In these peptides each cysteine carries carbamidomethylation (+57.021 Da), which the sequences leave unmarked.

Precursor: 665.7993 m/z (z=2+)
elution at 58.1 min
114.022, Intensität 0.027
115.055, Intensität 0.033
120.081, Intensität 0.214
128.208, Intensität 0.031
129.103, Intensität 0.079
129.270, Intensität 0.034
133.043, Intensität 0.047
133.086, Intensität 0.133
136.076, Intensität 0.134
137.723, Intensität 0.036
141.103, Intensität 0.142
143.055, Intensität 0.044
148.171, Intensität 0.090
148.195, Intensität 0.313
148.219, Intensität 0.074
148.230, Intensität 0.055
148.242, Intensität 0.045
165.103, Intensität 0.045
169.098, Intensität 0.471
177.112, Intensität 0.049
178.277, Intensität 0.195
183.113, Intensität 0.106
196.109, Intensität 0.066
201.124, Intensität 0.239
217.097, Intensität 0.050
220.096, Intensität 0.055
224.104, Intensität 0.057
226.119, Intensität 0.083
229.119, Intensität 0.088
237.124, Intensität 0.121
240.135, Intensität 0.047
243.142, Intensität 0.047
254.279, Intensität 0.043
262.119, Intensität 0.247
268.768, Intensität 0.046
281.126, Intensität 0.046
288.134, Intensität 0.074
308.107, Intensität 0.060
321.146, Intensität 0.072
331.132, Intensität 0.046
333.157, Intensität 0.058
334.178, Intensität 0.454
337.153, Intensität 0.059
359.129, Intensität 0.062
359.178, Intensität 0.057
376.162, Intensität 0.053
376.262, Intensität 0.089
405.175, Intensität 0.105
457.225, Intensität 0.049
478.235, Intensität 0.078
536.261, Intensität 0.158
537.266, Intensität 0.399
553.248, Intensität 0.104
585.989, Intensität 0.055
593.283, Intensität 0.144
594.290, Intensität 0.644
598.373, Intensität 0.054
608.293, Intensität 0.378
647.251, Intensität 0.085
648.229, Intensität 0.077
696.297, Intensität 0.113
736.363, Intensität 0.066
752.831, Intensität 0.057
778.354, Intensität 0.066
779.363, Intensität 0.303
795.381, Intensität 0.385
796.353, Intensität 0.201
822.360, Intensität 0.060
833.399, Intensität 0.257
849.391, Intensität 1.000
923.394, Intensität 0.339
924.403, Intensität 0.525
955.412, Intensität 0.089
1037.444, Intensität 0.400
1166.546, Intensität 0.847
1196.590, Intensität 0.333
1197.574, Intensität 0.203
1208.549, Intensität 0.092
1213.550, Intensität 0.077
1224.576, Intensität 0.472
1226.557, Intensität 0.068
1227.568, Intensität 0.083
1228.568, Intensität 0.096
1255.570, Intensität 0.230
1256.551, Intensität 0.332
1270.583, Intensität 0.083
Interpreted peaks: 795.381 = y6 | 955.412 = y7 | 536.261 = z4 | 593.283 = z5 | 779.363 = z6 | 229.119 = b2 | 553.248 = c4 | 796.353 = c6 | 924.403 = c7 | 1166.546 = c9 | 778.354 = y6-NH3 | 537.266 = z4+H | 594.290 = z5+H | 923.394 = c7-H | 1037.444 = c8-H | 201.124 = a2 | 120.081 = imm F | 133.043 = imm C(cam) | 136.076 = imm Y
Match: EVFCWGQNKY - confident
Modified residues: only the fixed ones; Formula: C61H83N15O17S; Precursor error: +2.1 ppm; Backbone bonds with an ion: 7 of 9; From protein: Probable E3 ubiquitin-protein ligase HERC4 (HERC4, Q5GLZ8); Location: 157-166; Organism: Homo sapiens; Residues whose order the peaks leave open: E1-V2, N8-K9

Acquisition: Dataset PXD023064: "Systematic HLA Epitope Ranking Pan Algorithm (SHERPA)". The sample under study is from Homo sapiens. No protease digestion was performed before the peptides were measured. The peptide ions were fragmented by EThcD; the mass spectrometer was Orbitrap Fusion Lumos.